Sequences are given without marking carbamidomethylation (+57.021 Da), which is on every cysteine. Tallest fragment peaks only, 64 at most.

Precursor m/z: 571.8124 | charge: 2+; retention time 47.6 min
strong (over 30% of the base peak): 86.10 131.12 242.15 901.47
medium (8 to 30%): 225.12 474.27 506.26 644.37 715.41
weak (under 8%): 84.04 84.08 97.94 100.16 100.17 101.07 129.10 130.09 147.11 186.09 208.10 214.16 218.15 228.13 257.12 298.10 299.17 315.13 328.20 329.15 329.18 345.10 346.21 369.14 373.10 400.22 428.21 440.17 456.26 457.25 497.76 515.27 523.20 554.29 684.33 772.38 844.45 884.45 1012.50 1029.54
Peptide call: IQGEAAVQQAK
ID confidence: high
PTMs: none
Molecular formula: C48H83N15O17
Monoisotopic mass: 1141.6091 Da
Matched intensity: 82%
Backbone bonds with an ion: 9 of 10
Matched peaks: 84.04 = immonium E-H2O; 84.08 = immonium K-NH3; 86.10 = immonium L/I; 101.07 = immonium Q; 129.10 = y1-H2O; 130.09 = y1-NH3; 147.11 = y1; 186.09 = int. QG; 214.16 = a2; 218.15 = y2; 225.12 = b2-NH3; 228.13 = int. VQ; 242.15 = b2; 257.12 = int. QQ; 299.17 = b3; 315.13 = int. QGE; 328.20 = y3-H2O; 329.15 = int. GEAA; 329.18 = y3-NH3; 346.21 = y3; 400.22 = a4; 428.21 = b4; 456.26 = y4-H2O; 474.27 = y4; 506.26 = y10-H2O 2+; 515.27 = y10 2+; 644.37 = y6; 715.41 = y7; 844.45 = y8; 884.45 = y9-NH3; 901.47 = y9; 1012.50 = y10-NH3; 1029.54 = y10

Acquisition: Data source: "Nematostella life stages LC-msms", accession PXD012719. In terms of species, the sample is from Nematostella vectensis. The proteins had been digested by trypsin. Fragmentation: HCD; instrument: Q Exactive.